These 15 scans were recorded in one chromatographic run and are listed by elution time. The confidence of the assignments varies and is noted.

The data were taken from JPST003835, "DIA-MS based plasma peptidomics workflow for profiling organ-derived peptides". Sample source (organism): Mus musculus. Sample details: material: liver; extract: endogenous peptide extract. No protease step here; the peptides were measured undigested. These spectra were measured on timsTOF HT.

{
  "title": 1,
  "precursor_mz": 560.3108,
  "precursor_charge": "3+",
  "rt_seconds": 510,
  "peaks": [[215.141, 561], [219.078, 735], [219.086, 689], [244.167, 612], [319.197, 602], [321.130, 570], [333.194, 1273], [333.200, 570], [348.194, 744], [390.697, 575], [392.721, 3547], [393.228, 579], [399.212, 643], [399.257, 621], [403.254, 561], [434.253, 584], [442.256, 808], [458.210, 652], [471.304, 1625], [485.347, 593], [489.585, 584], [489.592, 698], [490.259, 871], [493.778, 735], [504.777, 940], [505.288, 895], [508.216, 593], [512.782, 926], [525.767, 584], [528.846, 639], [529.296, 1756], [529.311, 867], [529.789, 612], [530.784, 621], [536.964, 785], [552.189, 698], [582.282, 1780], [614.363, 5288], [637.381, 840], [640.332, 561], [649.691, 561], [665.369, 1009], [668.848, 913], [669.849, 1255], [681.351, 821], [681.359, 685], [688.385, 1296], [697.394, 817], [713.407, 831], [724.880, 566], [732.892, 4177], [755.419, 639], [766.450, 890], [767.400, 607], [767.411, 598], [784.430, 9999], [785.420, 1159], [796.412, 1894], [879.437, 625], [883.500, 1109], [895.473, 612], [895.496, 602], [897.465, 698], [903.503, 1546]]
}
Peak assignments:
471.304: y4
784.430: y7
392.721: y7++
883.500: y8
442.256: y8++
640.332: y12++
732.892: y14++
215.141: b2
665.369: b7
333.194: b7++
796.412: b8
895.473: b9
668.848: b13++
767.400: y7-NH3
637.381: a7
ID: TIKGAGHMVPTDKPRA [very likely]
Cleavages seen: 7 of 15 | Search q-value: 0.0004 | Protein match: Lysosomal protective protein (Ctsa, P16675)

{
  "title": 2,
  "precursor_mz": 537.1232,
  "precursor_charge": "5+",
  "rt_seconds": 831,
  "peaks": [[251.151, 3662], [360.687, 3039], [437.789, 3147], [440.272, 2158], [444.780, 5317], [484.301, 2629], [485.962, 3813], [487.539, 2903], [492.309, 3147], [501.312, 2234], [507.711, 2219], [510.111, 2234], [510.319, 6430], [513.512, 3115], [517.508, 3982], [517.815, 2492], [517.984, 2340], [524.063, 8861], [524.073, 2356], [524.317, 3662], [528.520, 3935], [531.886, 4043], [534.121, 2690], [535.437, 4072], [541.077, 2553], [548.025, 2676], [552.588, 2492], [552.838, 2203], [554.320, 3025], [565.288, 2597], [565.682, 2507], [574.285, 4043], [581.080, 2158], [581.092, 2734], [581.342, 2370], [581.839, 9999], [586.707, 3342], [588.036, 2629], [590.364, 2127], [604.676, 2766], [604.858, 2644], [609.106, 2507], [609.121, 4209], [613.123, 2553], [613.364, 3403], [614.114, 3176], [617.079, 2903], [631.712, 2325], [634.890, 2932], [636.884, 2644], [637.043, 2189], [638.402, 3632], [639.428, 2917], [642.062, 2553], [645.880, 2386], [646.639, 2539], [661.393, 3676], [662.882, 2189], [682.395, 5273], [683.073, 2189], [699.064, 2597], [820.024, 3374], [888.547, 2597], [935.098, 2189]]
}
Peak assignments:
510.319: b5
638.402: b6
888.547: b8
444.780: b8++
820.024: b15++
492.309: b5-H2O
ID: ARGPKKHLKRVAAPKHWMLDKLT [toss-up]

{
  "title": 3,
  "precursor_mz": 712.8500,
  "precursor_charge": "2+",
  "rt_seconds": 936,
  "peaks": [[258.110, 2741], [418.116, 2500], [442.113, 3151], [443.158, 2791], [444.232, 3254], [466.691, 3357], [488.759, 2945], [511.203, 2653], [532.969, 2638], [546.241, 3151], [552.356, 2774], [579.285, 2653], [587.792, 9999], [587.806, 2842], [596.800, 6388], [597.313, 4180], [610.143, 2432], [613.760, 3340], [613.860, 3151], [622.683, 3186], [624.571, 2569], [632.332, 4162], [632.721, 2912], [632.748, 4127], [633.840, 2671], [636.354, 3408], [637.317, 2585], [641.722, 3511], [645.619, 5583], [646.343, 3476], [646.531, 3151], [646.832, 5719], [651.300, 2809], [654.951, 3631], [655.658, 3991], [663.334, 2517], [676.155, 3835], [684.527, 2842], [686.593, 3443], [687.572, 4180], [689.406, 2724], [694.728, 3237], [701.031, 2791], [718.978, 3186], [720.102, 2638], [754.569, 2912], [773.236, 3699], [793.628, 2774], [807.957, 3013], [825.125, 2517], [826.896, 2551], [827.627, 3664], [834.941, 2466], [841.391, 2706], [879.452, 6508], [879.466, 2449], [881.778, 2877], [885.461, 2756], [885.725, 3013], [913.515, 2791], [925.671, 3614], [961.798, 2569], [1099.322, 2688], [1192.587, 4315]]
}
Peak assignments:
546.241: y5
552.356: b5
879.452: b8
488.759: b9++
1192.587: b11
596.800: b11++
587.792: b11-H2O++
637.317: b12-H2O++
ID: PVLKNPDDPDTVD [very likely]
Cleavages seen: 4 of 12 | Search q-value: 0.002 | Protein match: Filaggrin-2 (FLG2, Q5D862)

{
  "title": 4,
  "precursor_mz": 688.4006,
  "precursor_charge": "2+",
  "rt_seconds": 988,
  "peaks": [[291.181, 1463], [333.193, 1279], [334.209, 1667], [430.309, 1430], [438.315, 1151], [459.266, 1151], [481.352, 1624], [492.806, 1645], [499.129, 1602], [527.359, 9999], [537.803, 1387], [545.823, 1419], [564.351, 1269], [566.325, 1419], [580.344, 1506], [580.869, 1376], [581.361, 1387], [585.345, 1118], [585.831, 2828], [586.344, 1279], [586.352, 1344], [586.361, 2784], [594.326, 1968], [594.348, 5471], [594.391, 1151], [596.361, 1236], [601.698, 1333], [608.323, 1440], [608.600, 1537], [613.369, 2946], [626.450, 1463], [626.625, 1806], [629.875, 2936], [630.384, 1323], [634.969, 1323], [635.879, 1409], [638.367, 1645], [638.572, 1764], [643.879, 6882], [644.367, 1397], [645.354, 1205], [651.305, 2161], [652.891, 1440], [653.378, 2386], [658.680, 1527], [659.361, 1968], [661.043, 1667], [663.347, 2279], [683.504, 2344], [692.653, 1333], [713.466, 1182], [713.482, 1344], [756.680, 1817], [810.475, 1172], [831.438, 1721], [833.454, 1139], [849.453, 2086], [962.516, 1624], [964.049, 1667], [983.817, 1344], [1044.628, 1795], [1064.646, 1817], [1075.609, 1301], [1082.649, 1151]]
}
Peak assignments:
430.309: y4
527.359: y5
713.466: y7
586.352: y11++
333.193: b3
663.347: b6
849.453: b8
537.803: b10++
594.348: b11++
643.879: b12++
810.475: y8-H2O
831.438: b8-H2O
585.345: b11-H2O++
585.831: b11-NH3++
ID: GFKSKDSVPKLVA [near certain]
Cleavages seen: 8 of 12 | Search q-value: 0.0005 | Protein match: Alcohol dehydrogenase 1 (Adh1, P00329)

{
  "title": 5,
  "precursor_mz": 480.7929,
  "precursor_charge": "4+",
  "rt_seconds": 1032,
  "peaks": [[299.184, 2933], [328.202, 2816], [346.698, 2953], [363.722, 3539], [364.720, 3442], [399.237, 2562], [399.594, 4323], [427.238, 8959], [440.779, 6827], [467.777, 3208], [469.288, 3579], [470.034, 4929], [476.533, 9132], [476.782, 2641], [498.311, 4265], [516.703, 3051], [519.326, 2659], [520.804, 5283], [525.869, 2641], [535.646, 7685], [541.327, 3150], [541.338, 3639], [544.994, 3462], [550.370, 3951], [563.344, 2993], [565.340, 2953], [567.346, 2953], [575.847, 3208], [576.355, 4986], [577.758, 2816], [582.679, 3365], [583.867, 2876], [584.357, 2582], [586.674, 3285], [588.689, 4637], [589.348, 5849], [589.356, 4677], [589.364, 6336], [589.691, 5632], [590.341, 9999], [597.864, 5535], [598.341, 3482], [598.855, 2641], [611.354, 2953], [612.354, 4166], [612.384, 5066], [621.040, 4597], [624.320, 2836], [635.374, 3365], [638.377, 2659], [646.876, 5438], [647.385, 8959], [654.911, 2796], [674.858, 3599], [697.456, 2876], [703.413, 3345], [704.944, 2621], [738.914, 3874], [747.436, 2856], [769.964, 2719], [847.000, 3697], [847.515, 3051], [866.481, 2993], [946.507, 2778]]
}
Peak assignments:
363.722: y6++
520.804: y9++
598.855: y10++
541.327: y14+++
847.000: y15++
588.689: y16+++
299.184: b3
427.238: b4
611.354: b6
440.779: b8++
597.864: b11++
703.413: b13++
738.914: b14++
544.994: b15+++
582.679: b16+++
498.311: y4-NH3
612.354: y5-NH3
590.341: y10-NH3++
646.876: y11-NH3++
589.348: b11-NH3++
476.533: parent-NH3++++
476.782: parent-NH3++++ iso1
ID: RAAQLAIRVTNPNARLR [near certain]
Cleavages seen: 12 of 16 | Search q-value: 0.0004 | Protein match: Large ribosomal subunit protein eL32 (Rpl32, P62911)

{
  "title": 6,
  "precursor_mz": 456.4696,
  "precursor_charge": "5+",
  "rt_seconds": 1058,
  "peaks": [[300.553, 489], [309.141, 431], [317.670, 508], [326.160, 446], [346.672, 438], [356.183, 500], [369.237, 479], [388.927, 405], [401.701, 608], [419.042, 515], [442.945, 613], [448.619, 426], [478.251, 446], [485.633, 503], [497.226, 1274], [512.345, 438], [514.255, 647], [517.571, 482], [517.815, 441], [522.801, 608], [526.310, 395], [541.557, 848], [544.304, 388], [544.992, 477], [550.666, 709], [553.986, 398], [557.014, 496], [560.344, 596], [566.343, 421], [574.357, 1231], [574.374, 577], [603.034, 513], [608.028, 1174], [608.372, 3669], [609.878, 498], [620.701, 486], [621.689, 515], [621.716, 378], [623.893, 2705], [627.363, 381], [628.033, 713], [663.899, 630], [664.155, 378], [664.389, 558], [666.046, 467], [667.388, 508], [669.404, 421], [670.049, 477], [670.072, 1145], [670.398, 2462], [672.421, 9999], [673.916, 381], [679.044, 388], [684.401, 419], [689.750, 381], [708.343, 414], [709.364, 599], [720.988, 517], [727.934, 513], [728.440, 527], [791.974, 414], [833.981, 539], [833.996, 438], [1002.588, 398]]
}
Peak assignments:
574.357: y10++
623.893: y11++
672.421: y12++
448.619: y12+++
608.028: y16+++
670.072: y17+++
1002.588: y9-NH3
663.899: y12-NH3++
727.934: y13-NH3++
514.255: int(GNWR)
728.440: y13-NH3++ iso1
ID: VGNWRPPQPVKGRVVRASFK [very likely]
Cleavages seen: 5 of 19 | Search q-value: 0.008 | Protein match: Carbonic anhydrase 3 (Ca3, P16015)

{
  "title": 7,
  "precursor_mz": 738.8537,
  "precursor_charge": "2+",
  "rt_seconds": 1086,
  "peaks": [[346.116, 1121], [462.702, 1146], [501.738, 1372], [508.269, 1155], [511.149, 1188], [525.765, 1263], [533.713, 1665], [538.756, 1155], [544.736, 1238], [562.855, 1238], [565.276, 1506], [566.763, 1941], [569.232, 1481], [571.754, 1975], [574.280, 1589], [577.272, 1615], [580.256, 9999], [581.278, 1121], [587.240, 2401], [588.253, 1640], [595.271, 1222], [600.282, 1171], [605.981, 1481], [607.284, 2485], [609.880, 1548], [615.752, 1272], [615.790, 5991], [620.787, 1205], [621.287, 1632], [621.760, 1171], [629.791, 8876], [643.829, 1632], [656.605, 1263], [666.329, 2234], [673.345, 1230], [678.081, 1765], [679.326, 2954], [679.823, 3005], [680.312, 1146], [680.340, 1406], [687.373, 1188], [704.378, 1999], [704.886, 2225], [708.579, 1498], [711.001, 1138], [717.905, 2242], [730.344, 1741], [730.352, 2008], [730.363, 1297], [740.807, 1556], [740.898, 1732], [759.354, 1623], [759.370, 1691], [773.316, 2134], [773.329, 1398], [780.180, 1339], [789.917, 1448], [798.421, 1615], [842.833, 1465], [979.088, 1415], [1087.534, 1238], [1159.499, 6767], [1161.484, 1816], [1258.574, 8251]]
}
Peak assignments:
704.378: y6
587.240: b6
773.316: b7
1159.499: b10
580.256: b10++
1258.574: b11
629.791: b11++
679.326: b12++
1087.534: y9-H2O
569.232: b6-H2O
620.787: b11-H2O++
621.287: b11-NH3++
730.344: parent-NH3++
679.823: b12++ iso1
ID: ADQGQSWKEEVVT [very likely]
Cleavages seen: 5 of 12 | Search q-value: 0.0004

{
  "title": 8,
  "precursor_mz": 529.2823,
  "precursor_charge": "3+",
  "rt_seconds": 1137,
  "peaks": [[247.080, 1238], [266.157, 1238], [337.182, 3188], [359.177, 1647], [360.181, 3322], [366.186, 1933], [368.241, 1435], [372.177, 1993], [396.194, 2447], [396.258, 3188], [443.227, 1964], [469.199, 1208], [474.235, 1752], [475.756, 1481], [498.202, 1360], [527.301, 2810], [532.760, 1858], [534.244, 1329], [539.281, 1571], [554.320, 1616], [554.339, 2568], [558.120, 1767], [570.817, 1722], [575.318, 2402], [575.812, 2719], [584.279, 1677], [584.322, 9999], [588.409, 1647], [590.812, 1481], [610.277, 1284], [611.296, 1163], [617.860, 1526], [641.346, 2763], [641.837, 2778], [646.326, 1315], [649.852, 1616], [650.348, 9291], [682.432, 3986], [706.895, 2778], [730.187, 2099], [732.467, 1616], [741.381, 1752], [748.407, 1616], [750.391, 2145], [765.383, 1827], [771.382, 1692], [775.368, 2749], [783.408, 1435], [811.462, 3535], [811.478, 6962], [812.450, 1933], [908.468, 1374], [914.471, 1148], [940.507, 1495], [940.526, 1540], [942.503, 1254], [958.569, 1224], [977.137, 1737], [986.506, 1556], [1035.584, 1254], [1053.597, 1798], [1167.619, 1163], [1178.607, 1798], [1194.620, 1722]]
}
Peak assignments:
554.339: y6
682.432: y7
811.462: y8
940.507: y9
1053.597: y10
527.301: y10++
1167.619: y11
584.322: y11++
649.852: y12++
646.326: b6
775.368: b7
1035.584: y10-H2O
575.318: y11-H2O++
575.812: y11-NH3++
741.381: y14-NH3++
359.177: int(LMN)
372.177: int(LEE)
ID: SSLMNLEEKPAPAAK [near certain]
Cleavages seen: 7 of 14 | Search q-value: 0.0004 | Protein match: Apolipoprotein A-II (Apoa2, P09813)

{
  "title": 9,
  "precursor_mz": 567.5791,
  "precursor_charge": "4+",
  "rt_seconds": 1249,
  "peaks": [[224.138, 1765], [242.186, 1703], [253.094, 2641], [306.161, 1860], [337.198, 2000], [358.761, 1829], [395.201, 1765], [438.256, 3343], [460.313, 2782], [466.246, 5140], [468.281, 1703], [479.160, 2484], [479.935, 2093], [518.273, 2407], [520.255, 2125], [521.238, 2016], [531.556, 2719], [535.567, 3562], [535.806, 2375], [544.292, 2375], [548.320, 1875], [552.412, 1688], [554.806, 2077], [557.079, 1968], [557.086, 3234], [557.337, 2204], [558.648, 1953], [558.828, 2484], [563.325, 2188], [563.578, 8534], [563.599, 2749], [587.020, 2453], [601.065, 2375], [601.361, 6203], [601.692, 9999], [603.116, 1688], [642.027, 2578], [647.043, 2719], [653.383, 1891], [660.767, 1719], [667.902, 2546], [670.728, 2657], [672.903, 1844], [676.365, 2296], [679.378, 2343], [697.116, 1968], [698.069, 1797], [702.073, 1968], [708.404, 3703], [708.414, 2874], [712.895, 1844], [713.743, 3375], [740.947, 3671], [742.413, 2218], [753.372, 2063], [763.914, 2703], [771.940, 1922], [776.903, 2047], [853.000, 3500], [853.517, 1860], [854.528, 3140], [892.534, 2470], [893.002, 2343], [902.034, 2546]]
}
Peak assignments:
460.313: y4
358.761: y6++
853.000: y14++
601.361: y15+++
647.043: y16+++
670.728: y17+++
466.246: b4
395.201: b7++
653.383: b11++
242.186: y2-H2O
892.534: y15-H2O++
563.325: parent-NH3++++
601.692: y15+++ iso1
ID: [Acetyl]-SKAHPPELKKFMDKKLSLK [likely]

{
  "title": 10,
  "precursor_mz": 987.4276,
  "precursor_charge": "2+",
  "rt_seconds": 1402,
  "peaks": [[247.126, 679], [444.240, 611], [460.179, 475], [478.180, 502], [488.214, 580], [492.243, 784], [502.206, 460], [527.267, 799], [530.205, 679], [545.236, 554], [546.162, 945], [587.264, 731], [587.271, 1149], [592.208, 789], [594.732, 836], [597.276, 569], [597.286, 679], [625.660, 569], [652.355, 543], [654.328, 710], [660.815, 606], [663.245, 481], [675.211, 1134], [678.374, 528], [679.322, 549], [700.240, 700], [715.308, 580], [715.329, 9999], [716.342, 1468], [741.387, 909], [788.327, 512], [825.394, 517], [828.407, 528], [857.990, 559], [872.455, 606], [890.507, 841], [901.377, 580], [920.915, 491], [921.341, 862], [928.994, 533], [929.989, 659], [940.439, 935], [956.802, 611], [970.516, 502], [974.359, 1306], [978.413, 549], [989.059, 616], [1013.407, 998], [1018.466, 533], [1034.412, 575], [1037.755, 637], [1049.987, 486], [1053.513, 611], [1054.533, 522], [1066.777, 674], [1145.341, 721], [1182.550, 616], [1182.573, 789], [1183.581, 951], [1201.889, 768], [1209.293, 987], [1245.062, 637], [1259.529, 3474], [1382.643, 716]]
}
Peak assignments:
247.126: y2
592.208: y5
663.245: y6
921.341: y8
1034.412: y9
1259.529: y11
587.264: b5
715.329: b6
940.439: b8
1053.513: b9
527.267: b9++
1182.573: b10
1382.643: b12
920.915: b16++
978.413: parent-H2O++
597.286: int(PQLEE)
1183.581: b10 iso1
ID: [Acetyl]-TEKDAQPQLEEADDDLD [near certain]
Cleavages seen: 9 of 16 | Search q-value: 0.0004 | Protein match: Rho GDP-dissociation inhibitor 2 (Arhgdib, Q61599)

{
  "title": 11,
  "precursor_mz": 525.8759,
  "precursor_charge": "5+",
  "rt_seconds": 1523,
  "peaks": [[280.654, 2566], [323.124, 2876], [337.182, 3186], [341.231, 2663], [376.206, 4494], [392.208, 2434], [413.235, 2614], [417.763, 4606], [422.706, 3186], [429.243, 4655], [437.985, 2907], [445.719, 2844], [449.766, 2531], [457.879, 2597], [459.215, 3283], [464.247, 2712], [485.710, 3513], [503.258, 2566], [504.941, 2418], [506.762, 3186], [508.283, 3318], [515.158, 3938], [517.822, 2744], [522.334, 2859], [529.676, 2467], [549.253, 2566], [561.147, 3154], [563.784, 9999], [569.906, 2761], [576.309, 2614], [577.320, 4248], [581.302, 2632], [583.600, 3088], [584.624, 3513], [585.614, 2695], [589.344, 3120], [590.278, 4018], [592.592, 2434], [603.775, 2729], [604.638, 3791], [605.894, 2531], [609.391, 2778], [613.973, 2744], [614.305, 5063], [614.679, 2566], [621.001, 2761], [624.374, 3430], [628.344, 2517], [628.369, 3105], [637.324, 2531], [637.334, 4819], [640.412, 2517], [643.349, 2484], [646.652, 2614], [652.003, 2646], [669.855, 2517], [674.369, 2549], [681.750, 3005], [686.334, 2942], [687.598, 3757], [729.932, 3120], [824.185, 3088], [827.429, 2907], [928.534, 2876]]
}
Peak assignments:
429.243: y4
576.309: y5
337.182: y6++
628.344: y11++
506.762: b8++
563.784: b9++
590.278: b14+++
613.973: b15+++
392.208: b6-NH3++
614.305: b15+++ iso1
ID: KEWLRSPDNPM[Oxidation]NQRALPFNAPK [very likely]
Cleavages seen: 8 of 21 | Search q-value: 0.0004 | Protein match: Coiled-coil domain-containing protein 124 (Ccdc124, Q9D8X2)

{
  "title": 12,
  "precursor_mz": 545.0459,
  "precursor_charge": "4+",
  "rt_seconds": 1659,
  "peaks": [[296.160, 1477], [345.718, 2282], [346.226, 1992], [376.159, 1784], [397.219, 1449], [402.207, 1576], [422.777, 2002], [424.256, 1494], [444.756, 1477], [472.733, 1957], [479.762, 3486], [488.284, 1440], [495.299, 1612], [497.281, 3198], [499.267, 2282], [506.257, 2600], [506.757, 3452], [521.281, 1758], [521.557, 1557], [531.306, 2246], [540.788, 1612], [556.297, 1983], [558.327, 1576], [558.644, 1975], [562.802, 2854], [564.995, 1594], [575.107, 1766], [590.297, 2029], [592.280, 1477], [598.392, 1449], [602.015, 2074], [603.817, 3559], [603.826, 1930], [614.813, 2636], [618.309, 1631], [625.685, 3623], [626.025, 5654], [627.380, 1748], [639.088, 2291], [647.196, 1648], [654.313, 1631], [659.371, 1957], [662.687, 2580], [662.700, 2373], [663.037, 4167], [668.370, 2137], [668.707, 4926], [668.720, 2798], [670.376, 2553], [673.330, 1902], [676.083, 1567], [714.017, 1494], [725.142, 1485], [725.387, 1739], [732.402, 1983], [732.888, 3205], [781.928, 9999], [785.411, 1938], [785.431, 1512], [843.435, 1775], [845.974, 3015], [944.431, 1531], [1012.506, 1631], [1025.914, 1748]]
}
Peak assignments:
479.762: y9++
603.817: y11++
732.402: y13++
781.928: y14++
845.974: y15++
602.015: y16+++
625.685: y17+++
668.707: y18+++
843.435: b7
499.267: y5-NH3
521.281: y10-H2O++
540.788: parent-NH3++++
626.025: y17+++ iso1
ID: [Acetyl]-MEALKVEKFTTANRGNGLR [near certain]
Cleavages seen: 9 of 18 | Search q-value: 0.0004 | Protein match: Histone-lysine N-methyltransferase SMYD3 (Smyd3, Q9CWR2)

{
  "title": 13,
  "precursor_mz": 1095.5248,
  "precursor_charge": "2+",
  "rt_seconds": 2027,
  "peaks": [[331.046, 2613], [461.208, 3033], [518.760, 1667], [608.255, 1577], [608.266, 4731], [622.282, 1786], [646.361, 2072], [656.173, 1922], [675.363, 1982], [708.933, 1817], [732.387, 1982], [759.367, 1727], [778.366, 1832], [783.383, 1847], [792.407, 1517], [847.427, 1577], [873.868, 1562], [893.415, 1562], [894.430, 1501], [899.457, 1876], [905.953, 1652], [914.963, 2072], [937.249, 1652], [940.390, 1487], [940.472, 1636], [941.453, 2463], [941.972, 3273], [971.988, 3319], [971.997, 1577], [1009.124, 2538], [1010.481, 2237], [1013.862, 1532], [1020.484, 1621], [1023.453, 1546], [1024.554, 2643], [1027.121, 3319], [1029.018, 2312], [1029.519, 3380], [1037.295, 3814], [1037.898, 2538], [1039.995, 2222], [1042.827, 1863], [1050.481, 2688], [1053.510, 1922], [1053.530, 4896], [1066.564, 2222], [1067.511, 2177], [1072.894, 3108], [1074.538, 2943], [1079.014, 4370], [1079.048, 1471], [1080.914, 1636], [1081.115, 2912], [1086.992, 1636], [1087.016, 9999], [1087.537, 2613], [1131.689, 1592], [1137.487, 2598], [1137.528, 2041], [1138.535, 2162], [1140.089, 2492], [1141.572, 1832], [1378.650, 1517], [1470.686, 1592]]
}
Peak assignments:
461.208: y4
608.266: y5
778.366: y7
1050.481: y10
1137.528: y11
1378.650: y13
1053.530: b9
914.963: b17++
971.988: b18++
1029.018: b19++
783.383: b15-NH3++
905.953: b17-H2O++
1020.484: b19-NH3++
1087.016: parent-NH3++
1029.519: b19++ iso1
1138.535: y11 iso1
ID: NRPDSELQLSTGNGLFVNND [very likely]
Cleavages seen: 9 of 19 | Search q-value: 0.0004

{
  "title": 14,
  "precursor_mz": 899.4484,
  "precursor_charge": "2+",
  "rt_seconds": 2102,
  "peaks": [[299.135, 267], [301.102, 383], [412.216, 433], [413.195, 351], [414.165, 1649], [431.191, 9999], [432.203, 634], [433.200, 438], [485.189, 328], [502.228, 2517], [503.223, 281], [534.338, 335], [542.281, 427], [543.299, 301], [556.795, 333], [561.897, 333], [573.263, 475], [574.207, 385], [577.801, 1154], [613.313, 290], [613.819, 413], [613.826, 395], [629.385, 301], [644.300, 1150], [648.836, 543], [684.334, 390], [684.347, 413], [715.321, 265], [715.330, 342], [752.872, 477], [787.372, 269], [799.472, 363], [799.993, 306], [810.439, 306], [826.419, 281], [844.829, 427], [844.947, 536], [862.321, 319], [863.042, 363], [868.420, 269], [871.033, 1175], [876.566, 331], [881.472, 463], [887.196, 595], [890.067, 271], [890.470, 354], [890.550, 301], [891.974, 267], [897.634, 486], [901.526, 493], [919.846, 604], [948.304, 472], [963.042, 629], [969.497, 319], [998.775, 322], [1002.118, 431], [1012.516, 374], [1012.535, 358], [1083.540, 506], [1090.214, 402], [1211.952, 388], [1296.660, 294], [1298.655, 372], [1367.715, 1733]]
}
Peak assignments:
431.191: y5
502.228: y6
573.263: y7
644.300: y8
715.330: y9
810.439: b8
881.472: b9
1012.516: b10
1083.540: b11
542.281: b11++
577.801: b12++
613.313: b13++
1296.660: b14
648.836: b14++
1367.715: b15
684.347: b15++
414.165: y5-NH3
752.872: b17-NH3++
299.135: int(PGSG)
613.819: b13++ iso1
ID: [Acetyl]-AASKPIEAAMAAAAAPGSGN [very likely]
Cleavages seen: 8 of 19 | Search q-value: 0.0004

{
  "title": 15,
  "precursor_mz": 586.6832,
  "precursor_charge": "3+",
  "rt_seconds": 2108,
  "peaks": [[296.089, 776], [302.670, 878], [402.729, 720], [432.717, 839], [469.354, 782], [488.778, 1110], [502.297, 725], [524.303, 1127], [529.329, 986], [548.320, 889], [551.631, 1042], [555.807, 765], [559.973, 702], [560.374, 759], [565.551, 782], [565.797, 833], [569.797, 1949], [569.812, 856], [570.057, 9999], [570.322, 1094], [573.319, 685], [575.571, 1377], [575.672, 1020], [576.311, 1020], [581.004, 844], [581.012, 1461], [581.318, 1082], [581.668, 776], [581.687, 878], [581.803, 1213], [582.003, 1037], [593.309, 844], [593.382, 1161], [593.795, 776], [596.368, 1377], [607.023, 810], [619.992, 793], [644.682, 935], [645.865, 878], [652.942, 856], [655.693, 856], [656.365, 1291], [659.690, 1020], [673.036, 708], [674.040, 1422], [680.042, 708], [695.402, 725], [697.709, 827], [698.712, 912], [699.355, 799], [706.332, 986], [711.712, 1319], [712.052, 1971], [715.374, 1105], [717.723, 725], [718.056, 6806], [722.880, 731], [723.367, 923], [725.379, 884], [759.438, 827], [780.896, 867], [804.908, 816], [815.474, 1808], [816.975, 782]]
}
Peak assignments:
524.303: y8++
581.318: y9++
815.474: y13++
402.729: y6-H2O++
581.004: parent-NH3+++
ID: KILIENPKQWLTFK [toss-up]